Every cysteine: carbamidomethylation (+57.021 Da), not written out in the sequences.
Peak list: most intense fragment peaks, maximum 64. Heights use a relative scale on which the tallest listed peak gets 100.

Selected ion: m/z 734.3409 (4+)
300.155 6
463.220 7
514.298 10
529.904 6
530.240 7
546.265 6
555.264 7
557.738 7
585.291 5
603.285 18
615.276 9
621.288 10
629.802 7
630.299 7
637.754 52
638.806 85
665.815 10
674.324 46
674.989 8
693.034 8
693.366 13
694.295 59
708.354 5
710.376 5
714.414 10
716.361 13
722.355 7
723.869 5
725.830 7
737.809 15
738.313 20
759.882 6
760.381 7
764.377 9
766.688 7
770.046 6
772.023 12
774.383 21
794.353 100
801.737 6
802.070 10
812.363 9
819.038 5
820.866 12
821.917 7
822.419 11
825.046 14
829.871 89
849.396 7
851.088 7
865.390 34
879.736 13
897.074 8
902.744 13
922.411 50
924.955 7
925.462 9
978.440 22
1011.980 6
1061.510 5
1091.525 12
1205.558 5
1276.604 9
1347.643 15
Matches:
* VEAYGTLDELNAALSLCACAAADENHR (0.99)
Mods: only the fixed ones; Precursor error: +2.1 ppm; Intensity explained: 59%; Bond coverage: 16 of 26; Precursor neutral mass: 2933.334 Da; Residues whose order the peaks leave open: V1-E2, G5-T6, L7-D8, A18-A20, A21-D23, E24-R27
Labelled peaks:
555.264 y4
812.363 y7 +AAD
557.738 y10^2 +ACA
637.754 y11^2 +C
694.295 y12^2 +L
737.809 y13^2 +S
794.353 y14^2 +L
529.904 y14^3
829.871 y15^2 +A
865.390 y16^2 +A
922.411 y17^2 +N
615.276 y17^3
772.023 y21^3
902.744 y25^3
300.155 b3 +VEA
463.220 b4 +Y
621.288 b6 +GT
849.396 b8 +LD
978.440 b9 +E
1091.525 b10 +L
1205.558 b11 +N
1276.604 b12 +A
1347.643 b13 +A
820.866 y15-H2O^2
716.361 b7-H2O
530.240 y14^3 iso1
738.313 y13^2 iso1

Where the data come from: The sample analysed here came from Salmonella enterica subsp. enterica serovar Typhimurium str. LT2. Sample conditions: strain: LT2; treatment: DSSO cross-linker. Enzyme used for proteolysis: trypsin. Instrument = Orbitrap Fusion Lumos; fragmentation = CID.